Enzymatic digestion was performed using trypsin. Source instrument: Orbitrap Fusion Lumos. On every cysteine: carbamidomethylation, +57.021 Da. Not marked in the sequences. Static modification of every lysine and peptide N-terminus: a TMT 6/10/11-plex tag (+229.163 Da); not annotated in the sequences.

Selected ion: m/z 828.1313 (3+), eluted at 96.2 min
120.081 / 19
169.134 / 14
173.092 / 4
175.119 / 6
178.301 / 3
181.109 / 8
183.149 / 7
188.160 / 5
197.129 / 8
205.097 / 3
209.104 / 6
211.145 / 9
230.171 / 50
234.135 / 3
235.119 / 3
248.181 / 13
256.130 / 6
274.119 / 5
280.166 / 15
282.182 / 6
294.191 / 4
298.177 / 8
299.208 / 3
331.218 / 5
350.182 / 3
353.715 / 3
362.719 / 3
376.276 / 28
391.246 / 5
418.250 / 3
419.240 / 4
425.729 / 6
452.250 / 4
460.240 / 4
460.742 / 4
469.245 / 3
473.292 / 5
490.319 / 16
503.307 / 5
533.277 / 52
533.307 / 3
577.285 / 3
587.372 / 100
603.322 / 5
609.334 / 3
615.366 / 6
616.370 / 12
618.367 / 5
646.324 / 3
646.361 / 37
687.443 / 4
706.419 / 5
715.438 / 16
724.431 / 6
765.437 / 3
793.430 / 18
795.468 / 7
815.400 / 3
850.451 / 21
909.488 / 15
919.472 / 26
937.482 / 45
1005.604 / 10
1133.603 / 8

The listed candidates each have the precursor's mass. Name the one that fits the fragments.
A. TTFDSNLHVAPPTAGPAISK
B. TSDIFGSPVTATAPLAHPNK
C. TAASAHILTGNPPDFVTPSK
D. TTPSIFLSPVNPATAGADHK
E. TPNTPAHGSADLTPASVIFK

B: TSDIFGSPVTATAPLAHPNK. b and y ions matched to peaks: 2 for A, 17 for B, 3 for C, 2 for D and 2 for E.

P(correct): 99%
Peak annotations: 587.372 -> y3, 533.277 -> b3, 230.171 -> whole tag, 937.482 -> b7, 646.361 -> b4, 376.276 -> y1, 919.472 -> b7-18, 850.451 -> b6, 120.081 -> F immonium, 793.430 -> b5, 490.319 -> y2, 909.488 -> a7, 280.166 -> internal-PVT-18, 169.134 -> internal-PV-28, 1005.604 -> y7, 211.145 -> internal-PL, 197.129 -> internal-PV, 1133.603 -> b9, 298.177 -> internal-PVT, 181.109 -> internal-AH-28, 183.149 -> internal-PL-28, 795.468 -> y5, 724.431 -> y4, 282.182 -> internal-APL, 209.104 -> internal-AH, 473.292 -> y2-17, 331.218 -> b1, 503.307 -> y7(2+), 706.419 -> y4-18, 618.367 -> a4, 173.092 -> internal-TA, 419.240 -> internal-PLAH, 294.191 -> y3(2+), 362.719 -> y4(2+), 235.119 -> internal-HP, 205.097 -> internal-FG, 765.437 -> a5, 418.250 -> b2